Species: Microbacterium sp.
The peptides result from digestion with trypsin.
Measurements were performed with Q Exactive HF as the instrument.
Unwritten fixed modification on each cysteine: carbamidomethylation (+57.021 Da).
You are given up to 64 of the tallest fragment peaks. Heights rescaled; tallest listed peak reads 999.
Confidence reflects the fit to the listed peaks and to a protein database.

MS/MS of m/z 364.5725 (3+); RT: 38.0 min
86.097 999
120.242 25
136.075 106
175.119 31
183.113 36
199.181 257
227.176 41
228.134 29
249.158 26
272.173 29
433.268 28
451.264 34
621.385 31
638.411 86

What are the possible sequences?
* LLLNPIRPR, 98%

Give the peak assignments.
[(86.097, "immonium L/I"), (199.181, "a2"), (638.411, "y5"), (227.176, "b2"), (621.385, "y5-NH3"), (175.119, "y1"), (228.134, "internal LN"), (272.173, "y2"), (433.268, "y7++")]

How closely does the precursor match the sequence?
m/z calculated: 364.5731. Resulting error: -1.7 ppm.

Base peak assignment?
Ion: immonium L/I. m/z: 86.097. Corresponds to the immonium ion of leucine or isoleucine.

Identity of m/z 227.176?
m/z 227.176 is assigned as b2, that is, the first 2 residues (LL), charge 1+.